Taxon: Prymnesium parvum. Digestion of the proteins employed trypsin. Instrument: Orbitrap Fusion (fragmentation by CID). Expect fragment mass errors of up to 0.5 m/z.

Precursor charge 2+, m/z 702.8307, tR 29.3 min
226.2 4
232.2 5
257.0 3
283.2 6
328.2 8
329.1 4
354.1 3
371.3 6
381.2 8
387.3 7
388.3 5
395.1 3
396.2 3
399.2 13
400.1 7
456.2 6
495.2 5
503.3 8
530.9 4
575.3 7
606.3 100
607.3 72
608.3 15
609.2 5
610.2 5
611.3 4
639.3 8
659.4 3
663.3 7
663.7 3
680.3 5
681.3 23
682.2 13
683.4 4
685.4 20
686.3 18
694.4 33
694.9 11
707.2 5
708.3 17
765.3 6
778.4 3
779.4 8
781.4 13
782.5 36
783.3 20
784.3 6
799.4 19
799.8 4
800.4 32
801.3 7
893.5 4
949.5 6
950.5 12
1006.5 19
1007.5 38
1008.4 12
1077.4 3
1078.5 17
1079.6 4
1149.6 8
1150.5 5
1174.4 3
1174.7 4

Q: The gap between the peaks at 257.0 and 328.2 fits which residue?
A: The interval measures 71.2 and matches alanine (A), residue mass 71.0.

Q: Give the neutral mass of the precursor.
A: Neutral mass: 1403.647 Da; formula: (m/z − 1.00728) × 2.

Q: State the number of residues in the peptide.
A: The peptide has 17 residues.

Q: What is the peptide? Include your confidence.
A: {"GAGAAAGGNATPGGYGR": "near certain"}

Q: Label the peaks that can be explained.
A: 232.2: y2 | 395.1: y3 | 606.3: y6 | 707.2: y7 | 778.4: y8 | 949.5: y10 | 1006.5: y11 | 639.3: y15^2+ | 257.0: b4 | 328.2: b5 | 399.2: b6 | 456.2: b7 | 799.4: b11 | 381.2: b6-H2O | 495.2: b8-H2O | 680.3: b10-H2O | 681.3: b10-NH3 | 781.4: b11-H2O | 782.5: b11-NH3 | 371.3: a6 | 682.2: b10-NH3 isotope | 783.3: b11-NH3 isotope

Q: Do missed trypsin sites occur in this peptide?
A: Count: 0.

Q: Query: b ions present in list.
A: b4, b5, b6, b7 and b11.